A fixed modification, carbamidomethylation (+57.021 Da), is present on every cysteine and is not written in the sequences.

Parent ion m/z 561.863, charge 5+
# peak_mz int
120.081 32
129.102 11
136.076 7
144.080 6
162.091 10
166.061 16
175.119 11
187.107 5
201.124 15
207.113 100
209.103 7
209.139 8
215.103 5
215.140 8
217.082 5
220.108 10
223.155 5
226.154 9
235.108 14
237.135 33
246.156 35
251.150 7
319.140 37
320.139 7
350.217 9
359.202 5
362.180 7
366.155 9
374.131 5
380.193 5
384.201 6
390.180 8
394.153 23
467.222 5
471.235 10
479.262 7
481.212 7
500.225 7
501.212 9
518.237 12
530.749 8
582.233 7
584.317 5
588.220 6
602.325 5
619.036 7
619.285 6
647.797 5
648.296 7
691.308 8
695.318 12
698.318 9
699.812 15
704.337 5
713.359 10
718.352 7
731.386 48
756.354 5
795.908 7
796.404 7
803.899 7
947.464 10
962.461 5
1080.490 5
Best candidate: SFVHLEPMSHELPCGHTQTVQAHY [99%]
PTMs: only the fixed ones
Share of listed intensity explained: 60%
Termini: one end was not made by the enzyme
Order not shown by the fragments: S1-F2, V3-H4, P7-E11, P13-G15, T17-Q18, T19-V20, H23-Y24
Assigned peaks: a2 at 207.113 | y2 at 319.140 | internal-VH at 237.135 | immonium F at 120.081 | y12^2+ at 699.812 | internal-TV at 201.124 | b2 at 235.108 | internal-PMSHEL at 695.318 | y4 at 518.237 | b4 at 471.235 | b6 at 713.359 | y8 at 947.464 | internal-VHL at 350.217 | y18^3+ at 698.318 | y4-NH3 at 501.212 | y3 at 390.180 | y12-NH3^2+ at 691.308 | internal-VH-CO at 209.139 | immonium Y at 136.076 | internal-VHLE at 479.262 | y4-H2O at 500.225 | internal-HL at 251.150 | internal-PMSHE at 582.233 | y6 at 718.352 | b11^2+ iso1 at 648.296 | y9^3+ at 362.180 | internal-AH at 209.103 | internal-FVH at 384.201 | b11^2+ at 647.797 | internal-HLE at 380.193 | b5 at 584.317 | internal-SHEL at 467.222 | b12^2+ at 704.337 | internal-HL-CO at 223.155 | y13^2+ at 756.354

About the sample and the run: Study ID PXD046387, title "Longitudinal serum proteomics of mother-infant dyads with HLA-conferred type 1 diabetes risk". The sample material stems from Homo sapiens. Protease used: trypsin. Fragment spectra were generated by HCD and measured on Q Exactive HF.